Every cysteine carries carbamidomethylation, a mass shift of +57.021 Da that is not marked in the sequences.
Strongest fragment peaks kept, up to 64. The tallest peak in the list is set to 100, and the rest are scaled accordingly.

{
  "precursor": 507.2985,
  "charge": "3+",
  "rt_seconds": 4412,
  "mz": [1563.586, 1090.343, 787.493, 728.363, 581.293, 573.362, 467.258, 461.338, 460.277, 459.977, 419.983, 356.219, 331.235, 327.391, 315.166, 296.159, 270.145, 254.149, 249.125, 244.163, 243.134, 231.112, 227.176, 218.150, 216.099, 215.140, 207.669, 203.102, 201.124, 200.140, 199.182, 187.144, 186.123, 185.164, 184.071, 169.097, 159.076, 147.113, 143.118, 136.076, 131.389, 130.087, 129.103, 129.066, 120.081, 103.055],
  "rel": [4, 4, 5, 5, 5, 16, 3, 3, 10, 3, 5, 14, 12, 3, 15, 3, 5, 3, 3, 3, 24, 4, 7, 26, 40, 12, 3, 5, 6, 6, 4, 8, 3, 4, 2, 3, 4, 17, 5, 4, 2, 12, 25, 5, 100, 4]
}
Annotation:
immonium F: 120.08
b2: 216.10
y2: 218.15
y1-H2O: 129.10
internal LE: 243.13
y1: 147.11
y5: 573.36
b3: 315.17
internal LLE: 356.22
internal TL: 215.14
y3: 331.24
y1-NH3: 130.09
y4: 460.28
internal TL-CO: 187.14
internal LL: 227.18
y2-NH3: 201.12
y2-H2O: 200.14
y7: 787.49
internal LL-CO: 199.18
internal GT: 159.08
internal TF-H2O: 231.11
b5-H2O: 467.26
internal TF: 249.13
Interpretation: TNVLGTFTLLEIAK
Est. probability: 99%
Alternative assignments: -
Mods: none; Elemental formula: C70H118N16O21; Calculated mass: 1518.8657 Da; Share of listed intensity explained: 81%; Bonds covered: 8 of 13; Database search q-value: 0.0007

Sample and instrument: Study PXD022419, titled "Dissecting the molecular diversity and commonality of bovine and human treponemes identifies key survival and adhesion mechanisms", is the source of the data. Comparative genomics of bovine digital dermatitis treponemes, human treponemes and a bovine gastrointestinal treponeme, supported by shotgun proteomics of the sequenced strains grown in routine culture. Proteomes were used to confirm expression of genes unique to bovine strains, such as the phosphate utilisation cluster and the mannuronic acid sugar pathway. Conditions of this sample: material: cell pellet. Cleavage enzyme: trypsin. Tandem mass spectra were obtained on Q Exactive.